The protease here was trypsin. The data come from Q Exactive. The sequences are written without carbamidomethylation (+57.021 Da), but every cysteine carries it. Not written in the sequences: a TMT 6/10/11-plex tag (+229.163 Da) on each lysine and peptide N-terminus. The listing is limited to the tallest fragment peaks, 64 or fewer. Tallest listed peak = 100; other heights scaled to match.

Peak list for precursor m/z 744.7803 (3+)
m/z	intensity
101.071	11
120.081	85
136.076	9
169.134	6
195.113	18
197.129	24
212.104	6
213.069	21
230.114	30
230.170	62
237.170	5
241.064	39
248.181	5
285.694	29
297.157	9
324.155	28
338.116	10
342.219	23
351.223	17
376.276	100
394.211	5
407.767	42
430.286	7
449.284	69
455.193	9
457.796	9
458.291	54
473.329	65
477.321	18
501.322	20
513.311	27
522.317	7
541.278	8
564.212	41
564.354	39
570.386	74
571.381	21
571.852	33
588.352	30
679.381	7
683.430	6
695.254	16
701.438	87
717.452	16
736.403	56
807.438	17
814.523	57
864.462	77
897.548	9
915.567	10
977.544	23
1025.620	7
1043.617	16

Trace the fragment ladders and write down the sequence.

The 3+ precursor ion, m/z 744.7803, has neutral mass 2231.319 Da.

y ladder as read from the C-terminus, with water plus a proton (19.018) as the base:
y1 376.276: +357.258 = K(+229.16)
y2 477.321: +101.045 = T
y3 564.354: +87.033 = S
y4 679.381: +115.027 = D
y5 736.403: +57.022 = G
y6 807.438: +71.035 = A
y7 864.462: +57.024 = G
y8 977.544: +113.082 = L/I
Whole peptide (MH+) minus the last y ion: 1254.78 = a gap, not read here

b ladder from the N-terminus, baseline proton = 1.007:
b2 430.286: +429.279 = a gap that could be L/I + S, or T + V, after taking off the terminal +229.16
b3 501.322: +71.036 = A
b4 588.352: +87.030 = S
b5 701.438: +113.086 = L/I
b6 814.523: +113.085 = L/I
b7 915.567: +101.044 = T
b8 1043.617: +128.050 = Q

Given the precursor mass, the b ion at 1043.617 and the y ion at 977.544 break bonds that are 212.17 apart: a gap, not read here

From these steps alone: <gap 429.279>ASLLTQ<gap 212.17>LGAGDSTK. Mass does not tell L from I, so L stands for either.

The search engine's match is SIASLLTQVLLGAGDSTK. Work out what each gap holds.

[+229.1629]-SI accounts for the 429.279 gap (calc. 429.279).
VL accounts for the 212.17 gap (calc. 212.152).
Its calculated mass is 2231.314 Da, and the precursor gives 2231.319.

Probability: 99%
Assignments: 376.276: y1, 701.438: b5, 864.462: y7, 473.329: a3, 230.170: whole tag, 814.523: b6, 736.403: y5, 564.354: y3, 588.352: b4, 230.114: internal TQ, 977.544: y8, 501.322: b3, 477.321: y2, 807.438: y6, 1043.617: b8, 101.071: immonium Q, 915.567: b7, 1025.620: b8-H2O, 430.286: b2, 679.381: y4, 683.430: b5-H2O, 212.104: internal TQ-H2O